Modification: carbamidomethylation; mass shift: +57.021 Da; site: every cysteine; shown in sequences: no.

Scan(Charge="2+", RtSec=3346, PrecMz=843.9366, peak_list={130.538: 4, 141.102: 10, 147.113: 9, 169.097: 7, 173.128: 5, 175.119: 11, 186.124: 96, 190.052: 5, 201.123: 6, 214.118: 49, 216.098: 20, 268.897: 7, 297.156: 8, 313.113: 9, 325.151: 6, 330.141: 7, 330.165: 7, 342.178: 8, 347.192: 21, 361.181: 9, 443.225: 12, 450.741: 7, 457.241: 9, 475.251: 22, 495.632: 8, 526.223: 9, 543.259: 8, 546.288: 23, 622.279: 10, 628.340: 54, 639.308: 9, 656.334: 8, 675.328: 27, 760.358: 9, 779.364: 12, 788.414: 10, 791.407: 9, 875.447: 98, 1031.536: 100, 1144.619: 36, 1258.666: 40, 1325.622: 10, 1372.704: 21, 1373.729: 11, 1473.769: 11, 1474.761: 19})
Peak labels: 147.113 [y1], 173.128 [internal-VT-CO], 186.124 [a2], 201.123 [internal-VT], 214.118 [b2], 216.098 [internal-TN], 297.156 [b3-H2O], 330.141 [internal-TNN], 330.165 [y3-NH3], 342.178 [internal-NNL], 347.192 [y3], 443.225 [internal-TNNL], 457.241 [y4-H2O], 475.251 [y4], 526.223 [b5-NH3], 546.288 [y5], 628.340 [a6], 639.308 [b6-NH3], 656.334 [b6], 675.328 [y6], 788.414 [y7], 875.447 [y8], 1031.536 [y9], 1144.619 [y10], 1258.666 [y11], 1372.704 [y12]
Candidate: NVTNNLK[Formyl]SLEAQAEK
Probability correct: 90%
Close rivals: n/a
Modified residues: formylation on K7 | Formula: C70H119N21O27 | Precursor mass error: +0.1 ppm | Intensity explained: 80% | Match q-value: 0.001 | Observed mass: 1685.859 Da

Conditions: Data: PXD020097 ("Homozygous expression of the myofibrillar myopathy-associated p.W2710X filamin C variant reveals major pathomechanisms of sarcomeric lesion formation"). This sample is of Mus musculus origin. The digestion used trypsin. Run on Q Exactive.